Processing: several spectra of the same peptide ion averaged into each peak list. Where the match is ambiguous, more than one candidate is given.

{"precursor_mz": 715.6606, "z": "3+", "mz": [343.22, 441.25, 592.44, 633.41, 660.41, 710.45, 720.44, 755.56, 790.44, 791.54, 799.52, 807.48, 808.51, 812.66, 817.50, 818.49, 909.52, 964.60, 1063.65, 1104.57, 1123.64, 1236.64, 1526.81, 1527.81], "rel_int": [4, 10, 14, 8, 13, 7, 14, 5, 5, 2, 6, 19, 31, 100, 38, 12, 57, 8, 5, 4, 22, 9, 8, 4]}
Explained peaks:
  633.41 y6
  720.44 y7 +S
  817.50 y8 +P
  964.60 y9 +F
  1063.65 y10 +V
  1526.81 y15
  812.66 y16^2+ +P
  799.52 y8-18
  818.49 y8 isotope
  1527.81 y15 isotope
Match: DGWYPPGHGDVFPSLNN[+0.9840]SGK (0.45); or DGWYPPGHGDVFPSLN[+0.9840]NSGK (0.40)
Same sequence; the site is what is uncertain.

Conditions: The origin of the sample is Zea mays. These are HCD spectra. MS2 resolution: low (0.5 m/z tolerance).